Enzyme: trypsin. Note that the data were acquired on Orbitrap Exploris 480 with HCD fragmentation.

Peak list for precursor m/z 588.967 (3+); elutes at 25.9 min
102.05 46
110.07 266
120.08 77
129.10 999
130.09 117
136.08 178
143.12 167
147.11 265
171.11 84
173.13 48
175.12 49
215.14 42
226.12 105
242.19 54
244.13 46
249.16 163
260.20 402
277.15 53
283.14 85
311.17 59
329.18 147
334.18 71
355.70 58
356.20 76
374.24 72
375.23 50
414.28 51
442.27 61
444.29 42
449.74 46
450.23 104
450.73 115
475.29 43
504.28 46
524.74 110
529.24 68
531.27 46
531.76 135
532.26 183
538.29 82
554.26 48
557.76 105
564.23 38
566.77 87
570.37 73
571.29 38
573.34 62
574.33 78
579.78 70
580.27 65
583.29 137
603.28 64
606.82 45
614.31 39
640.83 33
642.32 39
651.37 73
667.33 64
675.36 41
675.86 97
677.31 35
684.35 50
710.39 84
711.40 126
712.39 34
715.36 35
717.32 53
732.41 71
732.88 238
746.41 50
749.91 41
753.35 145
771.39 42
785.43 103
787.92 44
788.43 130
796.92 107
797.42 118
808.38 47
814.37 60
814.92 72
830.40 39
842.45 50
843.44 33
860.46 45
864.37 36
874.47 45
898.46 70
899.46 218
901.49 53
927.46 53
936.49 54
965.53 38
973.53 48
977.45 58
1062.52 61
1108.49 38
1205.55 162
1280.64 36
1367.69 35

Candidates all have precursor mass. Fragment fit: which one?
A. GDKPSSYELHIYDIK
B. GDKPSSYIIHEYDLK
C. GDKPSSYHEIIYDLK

Candidate A. Matched b and y ions stand at 17 for A, 13 for B and 14 for C.

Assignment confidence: 0.99
Labelled peaks: imm(E) (102.05) | imm(H) (110.07) | y1-H2O (129.10) | y1-NH3 (130.09) | imm(Y) (136.08) | y1 (147.11) | y2-H2O (242.19) | y2 (260.20) | b3-H2O (283.14) | y3 (375.23) | internal-HIYD (529.24) | y4 (538.29) | b6-H2O (554.26) | b10++ (557.76) | internal-PSSYE (564.23) | parent-NH3+++ (583.29) | b11++ (614.31) | y10++ (640.83) | y5 (651.37) | internal-PSSYEL (677.31) | y11++ (684.35) | b7-H2O (717.32) | y12++ (732.88) | b13++ (753.35) | y13-H2O++ (787.92) | y6 (788.43) | y13++ (796.92) | y13++ iso1 (797.42) | b8 (864.37) | b9 (977.45) | y10 (1280.64) | y11 (1367.69)